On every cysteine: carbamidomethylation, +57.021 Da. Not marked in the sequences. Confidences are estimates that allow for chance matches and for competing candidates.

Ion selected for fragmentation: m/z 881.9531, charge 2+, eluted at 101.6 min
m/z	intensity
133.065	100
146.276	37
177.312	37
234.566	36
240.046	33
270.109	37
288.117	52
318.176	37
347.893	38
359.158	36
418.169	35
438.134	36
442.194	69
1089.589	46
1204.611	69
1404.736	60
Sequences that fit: {"[Acetyl]-SSAATVDPNEAFGLITK": 0.90}
Mods: acetylation on the N-terminus | Chemical formula: C77H123N19O28 | Mass error: +7.5 ppm | Cleavages seen: 4 of 16 | Protein match: Tyrosine--tRNA ligase, cytoplasmic (TYS1, P36421) | Protein positions: 2-18
Assignments: 270.109 is b3-H2O | 288.117 is b3 | 359.158 is b4 | 442.194 is b5-H2O | 1089.589 is y10 | 1204.611 is y11 | 1404.736 is y13

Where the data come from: This sample is of Saccharomyces cerevisiae origin. The sample: treatment: anti-FLAG pull-down (bait Xrn1-FLAG); extract: SDS-PAGE in-gel tryptic digest. The proteins underwent trypsin digestion. Instrument: Q Exactive; fragmentation: HCD.